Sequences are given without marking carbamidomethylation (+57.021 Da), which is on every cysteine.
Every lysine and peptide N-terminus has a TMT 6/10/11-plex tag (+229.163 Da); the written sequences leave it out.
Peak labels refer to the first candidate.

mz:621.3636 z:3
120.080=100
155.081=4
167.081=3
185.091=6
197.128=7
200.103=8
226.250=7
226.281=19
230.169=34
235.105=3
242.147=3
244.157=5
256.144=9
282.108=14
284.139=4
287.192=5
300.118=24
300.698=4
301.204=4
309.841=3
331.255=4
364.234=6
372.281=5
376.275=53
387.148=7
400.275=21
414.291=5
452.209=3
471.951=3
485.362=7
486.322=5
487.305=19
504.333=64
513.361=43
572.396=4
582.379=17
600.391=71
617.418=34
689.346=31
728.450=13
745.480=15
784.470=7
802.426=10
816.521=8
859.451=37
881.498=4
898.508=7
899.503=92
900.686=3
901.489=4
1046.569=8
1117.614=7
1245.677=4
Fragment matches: 120.080 is F immonium, 167.081 is internal-SP-H2O, 185.091 is internal-SP, 200.103 is internal-AQ, 230.169 is intact tag, 242.147 is internal-QL, 244.157 is y(2)-NH3(2+), 282.108 is internal-PSD-H2O, 287.192 is b(1), 300.118 is internal-PSD, 300.698 is y(3)-NH3(2+), 372.281 is a(2), 376.275 is y(1), 387.148 is internal-SPSD, 400.275 is b(2), 485.362 is a(3), 486.322 is y(2)-H2O, 487.305 is y(2)-NH3, 504.333 is y(2), 513.361 is b(3), 572.396 is a(4), 582.379 is b(4)-H2O, 600.391 is b(4), 617.418 is y(3), 728.450 is y(4)-NH3, 745.480 is y(4), 784.470 is b(6), 816.521 is y(5), 881.498 is b(7)-H2O, 899.503 is b(7), 1046.569 is b(8), 1117.614 is b(9), 1245.677 is b(10)
Best hit: GLISPSDFAQLQK
Posterior probability: 99%
Error: -1.4 ppm; Intensity explained: 80%; Bonds covered: 11 of 12; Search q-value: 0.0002; Neutral mass: 1861.069 Da; Order not fixed by the main ion series: P5-S6

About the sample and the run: The sample derives from Homo sapiens. The proteins had been digested by trypsin. Instrument and fragmentation method: Orbitrap Fusion, HCD.